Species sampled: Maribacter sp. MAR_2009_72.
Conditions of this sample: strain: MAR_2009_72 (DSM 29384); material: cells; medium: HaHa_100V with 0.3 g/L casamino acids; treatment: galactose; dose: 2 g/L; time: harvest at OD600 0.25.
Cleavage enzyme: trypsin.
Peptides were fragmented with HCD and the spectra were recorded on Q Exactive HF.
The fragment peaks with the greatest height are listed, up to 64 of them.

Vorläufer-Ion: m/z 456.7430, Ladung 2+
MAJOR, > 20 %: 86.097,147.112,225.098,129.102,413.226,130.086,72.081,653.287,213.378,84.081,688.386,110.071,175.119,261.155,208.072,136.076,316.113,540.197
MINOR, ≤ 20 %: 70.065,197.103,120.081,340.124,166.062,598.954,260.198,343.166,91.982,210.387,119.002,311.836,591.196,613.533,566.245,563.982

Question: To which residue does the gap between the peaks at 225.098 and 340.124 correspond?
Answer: The residue mass of aspartate (D) is 115.027, which matches the gap of 115.026.

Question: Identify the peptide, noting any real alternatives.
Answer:
  SHDAELIK 99%

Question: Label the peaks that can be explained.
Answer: [(147.112, "y1"), (260.198, "y2"), (688.386, "y6"), (413.226, "y7++"), (225.098, "b2"), (340.124, "b3"), (653.287, "b6"), (129.102, "y1-H2O"), (130.086, "y1-NH3"), (197.103, "a2"), (316.113, "internal-DAE"), (84.081, "immonium K-NH3"), (86.097, "immonium L/I"), (110.071, "immonium H")]